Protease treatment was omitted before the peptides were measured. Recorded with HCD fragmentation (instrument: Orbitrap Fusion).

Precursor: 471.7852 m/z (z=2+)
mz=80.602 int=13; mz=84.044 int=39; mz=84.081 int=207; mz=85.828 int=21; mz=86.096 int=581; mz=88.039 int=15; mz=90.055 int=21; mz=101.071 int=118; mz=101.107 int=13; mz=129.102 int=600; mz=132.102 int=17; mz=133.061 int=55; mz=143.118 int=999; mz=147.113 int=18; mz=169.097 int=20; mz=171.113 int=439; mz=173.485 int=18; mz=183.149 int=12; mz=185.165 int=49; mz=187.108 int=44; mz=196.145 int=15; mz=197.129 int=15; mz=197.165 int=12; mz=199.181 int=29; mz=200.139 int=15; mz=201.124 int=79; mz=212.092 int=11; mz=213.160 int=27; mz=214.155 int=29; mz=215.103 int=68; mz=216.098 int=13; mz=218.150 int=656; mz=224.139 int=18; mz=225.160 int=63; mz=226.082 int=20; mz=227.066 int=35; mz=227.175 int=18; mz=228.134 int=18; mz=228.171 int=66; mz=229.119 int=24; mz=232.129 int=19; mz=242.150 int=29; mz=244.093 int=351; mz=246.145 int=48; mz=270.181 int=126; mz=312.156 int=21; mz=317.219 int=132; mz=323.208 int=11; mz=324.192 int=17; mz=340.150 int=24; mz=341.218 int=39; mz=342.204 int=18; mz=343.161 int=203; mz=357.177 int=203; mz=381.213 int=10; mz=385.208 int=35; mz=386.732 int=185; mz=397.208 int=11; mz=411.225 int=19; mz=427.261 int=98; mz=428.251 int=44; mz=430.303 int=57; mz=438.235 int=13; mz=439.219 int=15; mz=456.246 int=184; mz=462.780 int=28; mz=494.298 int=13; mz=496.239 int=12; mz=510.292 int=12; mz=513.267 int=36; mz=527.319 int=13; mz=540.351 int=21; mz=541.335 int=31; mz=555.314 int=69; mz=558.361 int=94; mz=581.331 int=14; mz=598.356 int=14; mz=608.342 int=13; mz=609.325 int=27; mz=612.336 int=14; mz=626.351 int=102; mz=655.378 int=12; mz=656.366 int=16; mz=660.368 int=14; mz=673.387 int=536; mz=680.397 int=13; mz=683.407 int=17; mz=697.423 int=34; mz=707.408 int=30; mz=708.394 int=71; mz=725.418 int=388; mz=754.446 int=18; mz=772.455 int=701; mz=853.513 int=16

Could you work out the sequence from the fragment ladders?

The precursor at m/z 471.7852, charge 2+, has a neutral mass of 941.556 Da.

y-ion series, C-terminus onward, starting at 19.018 (water plus a proton):
y1 90.055: +71.037 = A
y2 218.150: +128.095 = K
y3 317.219: +99.069 = V
y4 430.303: +113.084 = L/I
y5 558.361: +128.058 = Q
y6 673.387: +115.026 = D
y7 772.455: +99.068 = V
Remaining mass between the last y ion and MH+: 170.11 = possibly A + V, or G + L/I

b ladder, read from the N-terminal end, beginning with a proton (1.007):
b2 171.113: +170.106 = possibly A + V, or G + L/I
b3 270.181: +99.068 = V
b4 385.208: +115.027 = D
b5 513.267: +128.059 = Q
b6 626.351: +113.084 = L/I
b7 725.418: +99.067 = V
b8 853.513: +128.095 = K
Gap between the last b ion and the whole peptide (MH+, less water): 71.04 = A

Reading, N- to C-terminus: {170.106}VDQLVKA (unresolved stretches are given as masses). L stands for leucine or isoleucine, which have the same mass.

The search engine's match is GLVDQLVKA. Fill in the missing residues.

Gap 170.106 -> GL (170.106)
Peptide mass: 941.555 Da (calculated).

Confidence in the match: confident, 99%
Peak annotations: [(90.06, "y1"), (218.15, "y2"), (317.22, "y3"), (430.30, "y4"), (558.36, "y5"), (673.39, "y6"), (772.46, "y7"), (386.73, "y7 2+"), (171.11, "b2"), (270.18, "b3"), (385.21, "b4"), (513.27, "b5"), (626.35, "b6"), (725.42, "b7"), (853.51, "b8"), (427.26, "b8 2+"), (200.14, "y2-H2O"), (201.12, "y2-NH3"), (541.34, "y5-NH3"), (655.38, "y6-H2O"), (656.37, "y6-NH3"), (754.45, "y7-H2O"), (496.24, "b5-NH3"), (608.34, "b6-H2O"), (609.33, "b6-NH3"), (707.41, "b7-H2O"), (708.39, "b7-NH3"), (143.12, "a2"), (598.36, "a6"), (697.42, "a7"), (462.78, "precursor-H2O 2+"), (185.17, "int LV-CO"), (187.11, "int VD-CO"), (213.16, "int LV"), (214.16, "int QL-CO"), (215.10, "int VD"), (216.10, "int DQ-CO"), (228.17, "int VK"), (242.15, "int QL"), (244.09, "int DQ"), (341.22, "int QLV"), (343.16, "int VDQ"), (357.18, "int DQL"), (456.25, "int LVDQ"), (84.04, "Imm-Q-NH3"), (84.08, "Imm-K-NH3"), (86.10, "Imm-L/I"), (88.04, "Imm-D"), (101.07, "Imm-Q"), (101.11, "Imm-K")]